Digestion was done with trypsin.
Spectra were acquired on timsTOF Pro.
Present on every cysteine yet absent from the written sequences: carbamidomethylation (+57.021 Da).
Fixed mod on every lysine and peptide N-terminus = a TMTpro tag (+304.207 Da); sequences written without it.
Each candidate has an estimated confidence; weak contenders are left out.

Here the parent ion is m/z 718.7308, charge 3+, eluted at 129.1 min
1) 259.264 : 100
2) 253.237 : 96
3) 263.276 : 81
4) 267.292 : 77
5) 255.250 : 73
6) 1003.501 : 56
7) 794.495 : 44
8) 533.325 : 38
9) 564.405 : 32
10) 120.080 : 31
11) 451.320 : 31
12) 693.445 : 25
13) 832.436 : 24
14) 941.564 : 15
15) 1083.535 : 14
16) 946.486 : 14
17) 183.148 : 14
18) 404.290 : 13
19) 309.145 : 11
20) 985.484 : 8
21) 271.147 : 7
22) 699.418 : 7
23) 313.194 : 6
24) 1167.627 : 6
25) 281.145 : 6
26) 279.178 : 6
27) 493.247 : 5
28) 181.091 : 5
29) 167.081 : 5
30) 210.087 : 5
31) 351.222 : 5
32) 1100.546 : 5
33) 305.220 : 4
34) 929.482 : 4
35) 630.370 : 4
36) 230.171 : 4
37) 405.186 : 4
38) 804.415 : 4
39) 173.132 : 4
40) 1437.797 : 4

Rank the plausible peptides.
* VEPSDNGPLFTELK (90%)

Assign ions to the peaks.
F immonium: 120.08
y1+: 451.32
b2+: 533.33
y2+: 564.41
y3+: 693.45
y4+: 794.50
b5+: 832.44
y5+: 941.56
b6+: 946.49
b7-H2O+: 985.48
b7+: 1003.50
b8-NH3+: 1083.54
b8+: 1100.55
y10+: 1437.80